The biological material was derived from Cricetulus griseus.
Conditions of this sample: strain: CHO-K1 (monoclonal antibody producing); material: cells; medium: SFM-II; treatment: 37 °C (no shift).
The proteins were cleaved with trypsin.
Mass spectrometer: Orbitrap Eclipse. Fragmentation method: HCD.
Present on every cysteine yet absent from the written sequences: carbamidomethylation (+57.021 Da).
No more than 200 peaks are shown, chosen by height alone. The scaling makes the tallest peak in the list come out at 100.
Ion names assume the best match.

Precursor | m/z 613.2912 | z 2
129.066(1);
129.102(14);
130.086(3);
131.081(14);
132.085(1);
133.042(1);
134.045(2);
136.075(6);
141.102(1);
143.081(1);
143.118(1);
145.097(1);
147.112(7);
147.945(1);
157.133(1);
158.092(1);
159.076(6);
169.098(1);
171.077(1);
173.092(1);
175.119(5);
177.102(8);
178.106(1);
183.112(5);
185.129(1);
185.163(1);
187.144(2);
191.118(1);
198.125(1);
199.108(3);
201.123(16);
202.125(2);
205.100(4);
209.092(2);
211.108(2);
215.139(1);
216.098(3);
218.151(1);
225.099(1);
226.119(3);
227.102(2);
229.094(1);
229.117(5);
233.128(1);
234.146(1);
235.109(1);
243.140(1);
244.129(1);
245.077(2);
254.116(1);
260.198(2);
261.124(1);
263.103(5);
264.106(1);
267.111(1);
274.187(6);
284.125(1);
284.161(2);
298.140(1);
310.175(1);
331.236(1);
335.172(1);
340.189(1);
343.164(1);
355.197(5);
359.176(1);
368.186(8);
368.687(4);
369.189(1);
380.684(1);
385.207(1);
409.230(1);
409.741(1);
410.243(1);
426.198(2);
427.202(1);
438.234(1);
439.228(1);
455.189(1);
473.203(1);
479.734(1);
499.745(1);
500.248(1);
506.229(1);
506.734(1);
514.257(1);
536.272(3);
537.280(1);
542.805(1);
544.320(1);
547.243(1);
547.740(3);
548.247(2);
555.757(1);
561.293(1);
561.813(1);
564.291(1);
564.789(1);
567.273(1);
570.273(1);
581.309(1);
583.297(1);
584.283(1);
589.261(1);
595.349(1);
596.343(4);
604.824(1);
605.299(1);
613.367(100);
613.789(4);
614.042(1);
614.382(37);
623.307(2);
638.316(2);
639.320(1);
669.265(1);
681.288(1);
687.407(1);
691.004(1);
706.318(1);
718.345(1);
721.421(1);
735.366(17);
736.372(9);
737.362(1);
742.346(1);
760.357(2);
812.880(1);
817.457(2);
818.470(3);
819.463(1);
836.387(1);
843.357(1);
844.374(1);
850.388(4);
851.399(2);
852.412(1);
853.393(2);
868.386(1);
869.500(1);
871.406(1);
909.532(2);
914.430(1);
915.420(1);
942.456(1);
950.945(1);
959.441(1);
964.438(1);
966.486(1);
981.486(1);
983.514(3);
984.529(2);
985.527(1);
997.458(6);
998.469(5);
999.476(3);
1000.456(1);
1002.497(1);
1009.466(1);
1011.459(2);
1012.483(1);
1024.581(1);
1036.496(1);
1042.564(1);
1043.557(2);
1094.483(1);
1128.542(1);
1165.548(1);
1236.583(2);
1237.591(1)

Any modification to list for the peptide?
No modifications to list.

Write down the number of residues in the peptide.
Residues: 10.

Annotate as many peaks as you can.
147.112: y1, 310.175: y2, 438.234: y3, 567.273: y4, 638.316: y5, 735.366: y6, 368.186: y6(2+), 850.388: y7, 997.458: y8, 229.117: b2, 129.102: y1-H2O, 130.086: y1-NH3, 718.345: y6-NH3, 359.176: y6-H2O(2+), 211.108: b2-H2O, 473.203: b4-H2O, 201.123: a2, 284.125: internal-DPA, 298.140: internal-PAE, 426.198: internal-PAEQ, 589.261: internal-PAEQY, 136.075: imm Y, 202.125: a2 iso1, 368.687: y6(2+) iso1, 369.189: y6(2+) iso2, 639.320: y5 iso1, 736.372: y6 iso1, 851.399: y7 iso1, 998.469: y8 iso1, 999.476: y8 iso2

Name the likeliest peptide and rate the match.
EVFDPAEQYK (99%)

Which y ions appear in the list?
y1, y2, y3, y4, y5, y6, y7 and y8.

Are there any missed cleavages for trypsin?
None present.

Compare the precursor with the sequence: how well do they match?
The error is +1.3 ppm relative to the theoretical m/z of 613.2904.

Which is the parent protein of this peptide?
Caspase-6 (H671_1g1853, A0A061ILV3), residues 20 to 29; the same sequence is also encoded elsewhere (other genes: 1).